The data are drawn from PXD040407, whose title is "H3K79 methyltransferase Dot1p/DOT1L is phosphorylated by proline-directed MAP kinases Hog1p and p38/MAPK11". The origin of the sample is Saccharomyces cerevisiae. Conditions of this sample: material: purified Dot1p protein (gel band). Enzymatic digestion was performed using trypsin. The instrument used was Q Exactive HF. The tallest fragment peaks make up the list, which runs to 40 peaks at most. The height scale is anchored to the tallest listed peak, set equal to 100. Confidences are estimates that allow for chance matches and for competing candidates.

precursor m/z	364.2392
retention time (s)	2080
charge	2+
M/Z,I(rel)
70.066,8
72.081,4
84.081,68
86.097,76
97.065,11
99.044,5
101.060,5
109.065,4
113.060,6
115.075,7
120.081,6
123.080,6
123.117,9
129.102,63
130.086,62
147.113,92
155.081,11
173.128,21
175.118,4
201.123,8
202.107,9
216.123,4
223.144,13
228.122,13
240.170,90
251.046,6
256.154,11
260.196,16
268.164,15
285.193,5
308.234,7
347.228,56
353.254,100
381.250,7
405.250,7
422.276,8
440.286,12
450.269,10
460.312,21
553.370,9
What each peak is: 147.113 y1 +K | 347.228 y3 +IS | 460.312 y4 +I | 155.081 b2 +GP | 268.164 b3 +I | 381.250 b4 +I | 129.102 y1-H2O | 130.086 y1-NH3 | 240.170 a3 | 353.254 a4 | 173.128 int(IS-CO) | 201.123 int(IS) | 70.066 imm. P | 84.081 imm. K-NH3 | 86.097 imm. L/I
Peptide call: GPIIISK
Est. probability: 60%
Runners-up: GPIISIK - 10%; anything else - 30%
These differ by one swap of neighbours.
Measured neutral mass: 726.464 Da